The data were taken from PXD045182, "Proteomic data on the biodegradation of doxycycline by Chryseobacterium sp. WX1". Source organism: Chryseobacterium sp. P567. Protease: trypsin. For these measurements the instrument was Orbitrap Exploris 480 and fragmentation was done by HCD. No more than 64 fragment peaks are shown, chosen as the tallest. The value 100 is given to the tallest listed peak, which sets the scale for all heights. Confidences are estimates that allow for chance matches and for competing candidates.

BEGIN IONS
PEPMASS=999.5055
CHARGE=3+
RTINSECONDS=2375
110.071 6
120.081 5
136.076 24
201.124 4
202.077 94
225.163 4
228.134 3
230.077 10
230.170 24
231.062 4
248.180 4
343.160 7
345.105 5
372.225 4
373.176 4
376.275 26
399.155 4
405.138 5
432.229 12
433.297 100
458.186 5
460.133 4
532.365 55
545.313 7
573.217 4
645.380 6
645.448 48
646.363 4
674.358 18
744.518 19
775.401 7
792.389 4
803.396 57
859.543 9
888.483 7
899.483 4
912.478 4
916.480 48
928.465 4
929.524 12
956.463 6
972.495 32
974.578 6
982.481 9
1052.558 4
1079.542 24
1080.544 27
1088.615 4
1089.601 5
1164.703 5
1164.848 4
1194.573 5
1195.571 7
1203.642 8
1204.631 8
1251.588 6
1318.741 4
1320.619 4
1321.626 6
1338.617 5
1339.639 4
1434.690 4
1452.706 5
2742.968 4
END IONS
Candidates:
1. [TMT6plex]-SDLEEIYN[Deamidated]GSLNNLDDN[Deamidated]DVLVGK[TMT6plex] | 0.70
2. [TMT6plex]-SDLEEIYN[Deamidated]GSLNN[Deamidated]LDDNDVLVGK[TMT6plex] | 0.15
3. [TMT6plex]-SDLEEIYN[Deamidated]GSLN[Deamidated]NLDDNDVLVGK[TMT6plex] | 0.10
Same sequence; the site is what is uncertain.
Precursor neutral mass: 2995.495 Da
Ions assigned (top candidate):
ion	m/z
imm Y	136.076
int. SL	201.124
int. LN	228.134
cleaved tag	230.170
int. DD	231.062
int. NLD	343.160
y(1)	376.275
b(2)	432.229
y(2)	433.297
int. NLDD	458.186
y(3)	532.365
b(3)	545.313
y(4)	645.448
a(4)	646.363
b(4)	674.358
y(5)	744.518
a(5)	775.401
b(5)	803.396
y(6)	859.543
a(6)	888.483
b(6)	916.480
y(7)	974.578
b(7)	1079.542
b(7)+i	1080.544
y(8)	1089.601
b(8)	1194.573
y(9)	1204.631
b(9)	1251.588
b(10)-H2O	1320.619
b(10)-H2O+i	1321.626
b(10)	1338.617
b(11)-NH3	1434.690